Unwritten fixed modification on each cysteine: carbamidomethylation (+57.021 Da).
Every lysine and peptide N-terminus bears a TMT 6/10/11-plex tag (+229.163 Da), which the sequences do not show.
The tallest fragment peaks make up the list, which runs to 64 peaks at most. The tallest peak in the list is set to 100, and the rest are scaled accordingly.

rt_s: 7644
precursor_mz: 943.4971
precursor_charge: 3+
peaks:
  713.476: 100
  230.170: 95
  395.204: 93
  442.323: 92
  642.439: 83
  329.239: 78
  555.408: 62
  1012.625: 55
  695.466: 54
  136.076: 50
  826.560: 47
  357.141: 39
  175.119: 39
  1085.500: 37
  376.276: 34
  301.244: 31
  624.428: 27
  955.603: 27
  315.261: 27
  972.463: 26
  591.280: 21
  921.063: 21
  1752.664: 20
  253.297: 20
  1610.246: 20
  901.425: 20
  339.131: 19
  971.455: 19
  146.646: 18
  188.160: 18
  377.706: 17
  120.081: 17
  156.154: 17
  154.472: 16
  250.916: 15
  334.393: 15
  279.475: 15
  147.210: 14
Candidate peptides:
1) VLLSAIEGIPGSDYVNANYIDGYR | firm
Mass error: +3.5 ppm | Share of listed intensity explained: 72% | Bonds covered: 12 of 23 | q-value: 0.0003 | Measured neutral mass: 2827.469 Da | Order taken from the database: I9-V15, A17-D21, G22-Y23
Peaks accounted for:
b5: 713.476
intact tag: 230.170
y3: 395.204
b2: 442.323
b4: 642.439
b1: 329.239
b3: 555.408
b8: 1012.625
b5-18: 695.466
imm. Y: 136.076
b6: 826.560
int PGSD: 357.141
y1: 175.119
y9: 1085.500
a1: 301.244
b4-18: 624.428
b7: 955.603
y8: 971.455

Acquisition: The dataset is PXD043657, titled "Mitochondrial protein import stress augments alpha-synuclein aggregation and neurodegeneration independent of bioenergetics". The material is from Mus musculus. Sample details: material: spinal cord, Triton X-100 insoluble fraction; extract: 0.5% Triton X-100 insoluble fraction. Proteins were proteolysed with trypsin. The experiment used Orbitrap Fusion Lumos as its mass spectrometer.